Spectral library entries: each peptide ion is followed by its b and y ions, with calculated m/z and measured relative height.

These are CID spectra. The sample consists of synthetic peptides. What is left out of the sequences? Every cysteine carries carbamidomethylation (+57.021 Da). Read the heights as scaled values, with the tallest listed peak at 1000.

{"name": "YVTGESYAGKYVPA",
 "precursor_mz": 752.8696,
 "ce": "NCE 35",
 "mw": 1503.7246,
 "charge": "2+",
 "peaks": [[550.251, 20, "b(5)"], [610.285, 100, "b(11) 2+"], [621.804, 20, "y(12) 2+"], [634.356, 40, "y(6)"], [637.283, 30, "b(6)"], [659.819, 110, "b(12) 2+"], [671.338, 10, "y(13) 2+"], [705.393, 40, "y(7)"], [708.346, 60, "b(13) 2+"], [800.346, 10, "b(7)"], [868.456, 20, "y(8)"], [871.383, 30, "b(8)"], [928.405, 20, "b(9)"], [955.488, 30, "y(9)"], [1056.500, 30, "b(10)"], [1219.563, 70, "b(11)"], [1242.600, 10, "y(12)"], [1318.631, 1000, "b(12)"]]}

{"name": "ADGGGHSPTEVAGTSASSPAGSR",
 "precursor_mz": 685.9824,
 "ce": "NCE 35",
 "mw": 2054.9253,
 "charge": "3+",
 "peaks": [[262.151, 10, "y(2)"], [319.172, 20, "y(3)"], [390.210, 10, "y(4)"], [410.201, 20, "y(9) 2+"], [455.188, 40, "b(10) 2+"], [460.725, 20, "y(10) 2+"], [487.262, 590, "y(5)"], [489.236, 60, "y(11) 2+"], [495.195, 40, "b(6)"], [504.723, 150, "b(11) 2+"], [524.755, 30, "y(12) 2+"], [540.241, 230, "b(12) 2+"], [568.752, 70, "b(13) 2+"], [574.294, 670, "y(6)"], [582.227, 30, "b(7)"], [619.276, 350, "b(14) 2+"], [638.810, 50, "y(14) 2+"], [661.326, 1000, "y(7)"], [662.792, 440, "b(15) 2+"], [689.334, 80, "y(15) 2+"], [698.310, 210, "b(16) 2+"], [732.363, 810, "y(8)"], [741.826, 730, "b(17) 2+"], [780.327, 10, "b(9)"], [785.342, 410, "b(18) 2+"], [819.396, 200, "y(9)"], [869.387, 70, "b(20) 2+"], [897.898, 40, "b(21) 2+"], [909.370, 50, "b(10)"], [920.443, 50, "y(10)"], [935.438, 10, "y(21) 2+"], [941.414, 30, "b(22) 2+"], [977.465, 110, "y(11)"], [1008.438, 90, "b(11)"], [1048.502, 20, "y(12)"], [1079.475, 130, "b(12)"], [1136.497, 30, "b(13)"]]}

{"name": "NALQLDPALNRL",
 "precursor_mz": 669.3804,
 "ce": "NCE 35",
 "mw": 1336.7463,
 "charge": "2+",
 "peaks": [[288.203, 30, "y(2)"], [299.171, 270, "b(3)"], [342.214, 30, "y(6) 2+"], [402.246, 190, "y(3)"], [427.230, 160, "b(4)"], [515.330, 100, "y(4)"], [520.298, 50, "y(9) 2+"], [540.314, 360, "b(5)"], [576.840, 510, "y(10) 2+"], [586.367, 50, "y(5)"], [603.833, 380, "b(11) 2+"], [612.359, 50, "y(11) 2+"], [655.341, 410, "b(6)"], [683.420, 1000, "y(6)"], [752.394, 20, "b(7)"], [798.447, 730, "y(7)"], [823.431, 70, "b(8)"], [911.531, 590, "y(8)"], [936.515, 150, "b(9)"], [1039.589, 500, "y(9)"], [1050.558, 40, "b(10)"], [1152.674, 70, "y(10)"]]}

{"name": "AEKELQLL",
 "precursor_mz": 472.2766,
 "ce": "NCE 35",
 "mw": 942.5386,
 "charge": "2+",
 "peaks": [[201.087, 220, "b(2)"], [229.616, 20, "b(4) 2+"], [245.186, 520, "y(2)"], [329.182, 80, "b(3)"], [350.187, 90, "b(6) 2+"], [372.237, 20, "y(6) 2+"], [373.245, 490, "y(3)"], [406.729, 740, "b(7) 2+"], [436.758, 50, "y(7) 2+"], [458.225, 90, "b(4)"], [486.329, 40, "y(4)"], [571.309, 400, "b(5)"], [615.371, 110, "y(5)"], [699.367, 1000, "b(6)"], [743.466, 600, "y(6)"], [812.451, 770, "b(7)"], [872.509, 20, "y(7)"]]}

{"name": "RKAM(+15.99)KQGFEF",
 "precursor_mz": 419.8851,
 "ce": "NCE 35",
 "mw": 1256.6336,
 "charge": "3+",
 "peaks": [[166.086, 320, "y(1)"], [285.203, 20, "b(2)"], [295.129, 40, "y(2)"], [316.189, 40, "b(5) 2+"], [356.240, 310, "b(3)"], [378.190, 700, "y(6) 2+"], [380.218, 60, "b(6) 2+"], [408.729, 500, "b(7) 2+"], [442.197, 30, "y(3)"], [482.263, 330, "b(8) 2+"], [487.226, 20, "y(8) 2+"], [499.219, 10, "y(4)"], [503.276, 40, "b(4)"], [546.785, 1000, "b(9) 2+"], [551.273, 70, "y(9) 2+"], [631.371, 10, "b(5)"]]}

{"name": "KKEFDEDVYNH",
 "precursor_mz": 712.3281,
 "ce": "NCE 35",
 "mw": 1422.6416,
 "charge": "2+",
 "peaks": [[257.197, 50, "b(2)"], [270.120, 80, "y(2)"], [386.240, 30, "b(3)"], [433.183, 120, "y(3)"], [532.251, 290, "y(4)"], [533.308, 100, "b(4)"], [634.793, 40, "b(10) 2+"], [647.278, 100, "y(5)"], [648.335, 1000, "b(5)"], [776.321, 260, "y(6)"], [777.378, 150, "b(6)"], [891.348, 130, "y(7)"], [892.405, 380, "b(7)"], [991.473, 240, "b(8)"], [1038.416, 180, "y(8)"], [1154.536, 230, "b(9)"], [1167.459, 310, "y(9)"], [1268.579, 440, "b(10)"], [1295.554, 60, "y(10)"]]}

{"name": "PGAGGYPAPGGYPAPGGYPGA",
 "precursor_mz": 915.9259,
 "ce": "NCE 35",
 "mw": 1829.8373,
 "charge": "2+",
 "peaks": [[407.193, 30, "y(4)"], [503.225, 160, "b(6)"], [600.278, 40, "b(7)"], [618.288, 1000, "y(7)"], [671.315, 580, "b(8)"], [689.325, 40, "y(8)"], [786.378, 860, "y(9)"], [825.389, 40, "b(10)"], [882.410, 140, "b(11)"], [949.441, 80, "y(10)"], [1006.463, 40, "y(11)"], [1045.474, 860, "b(12)"], [1063.484, 30, "y(12)"], [1142.526, 40, "b(13)"], [1160.537, 650, "y(13)"], [1213.564, 990, "b(14)"], [1231.574, 30, "y(14)"], [1310.616, 20, "b(15)"], [1328.627, 210, "y(15)"], [1367.638, 20, "b(16)"], [1424.659, 60, "b(17)"], [1587.723, 810, "b(18)"]]}

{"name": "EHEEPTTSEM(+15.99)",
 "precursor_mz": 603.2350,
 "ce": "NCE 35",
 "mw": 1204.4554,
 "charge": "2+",
 "peaks": [[267.109, 13, "b(2)"], [295.096, 256, "y(2)"], [382.128, 705, "y(3)"], [396.151, 26, "b(3)"], [483.176, 385, "y(4)"], [520.712, 38, "b(9) 2+"], [525.194, 1000, "b(4)"], [538.714, 26, "y(9) 2+"], [584.223, 77, "y(5)"], [622.247, 77, "b(5)"], [681.276, 910, "y(6)"], [723.294, 321, "b(6)"], [810.319, 13, "y(7)"], [824.342, 833, "b(7)"], [911.374, 372, "b(8)"], [939.361, 26, "y(8)"], [1040.417, 820, "b(9)"]]}

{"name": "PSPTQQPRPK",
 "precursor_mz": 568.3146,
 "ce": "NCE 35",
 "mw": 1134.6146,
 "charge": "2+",
 "peaks": [[185.092, 30, "b(2)"], [244.166, 20, "y(2)"], [427.746, 20, "y(7) 2+"], [476.272, 1000, "y(8) 2+"], [495.262, 10, "b(9) 2+"], [497.319, 160, "y(4)"], [511.251, 60, "b(5)"], [519.788, 180, "y(9) 2+"], [625.378, 60, "y(5)"], [639.310, 40, "b(6)"], [753.437, 50, "y(6)"], [854.484, 20, "y(7)"], [892.464, 50, "b(8)"], [951.537, 140, "y(8)"], [1038.569, 20, "y(9)"]]}

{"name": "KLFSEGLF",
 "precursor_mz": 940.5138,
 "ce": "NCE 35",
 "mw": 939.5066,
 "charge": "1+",
 "peaks": [[389.255, 40, "b(3)"], [476.287, 30, "b(4)"], [552.266, 40, "y(5)"], [605.329, 180, "b(5)"], [662.351, 90, "b(6)"], [699.335, 60, "y(6)"], [775.435, 1000, "b(7)"], [812.419, 50, "y(7)"]]}

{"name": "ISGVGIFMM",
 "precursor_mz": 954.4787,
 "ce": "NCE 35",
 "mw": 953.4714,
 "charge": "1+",
 "peaks": [[357.213, 10, "b(4)"], [414.235, 240, "b(5)"], [428.167, 110, "y(3)"], [527.319, 600, "b(6)"], [541.251, 30, "y(4)"], [598.273, 160, "y(5)"], [674.387, 1000, "b(7)"], [697.341, 140, "y(6)"], [754.363, 460, "y(7)"], [805.428, 870, "b(8)"], [841.395, 100, "y(8)"]]}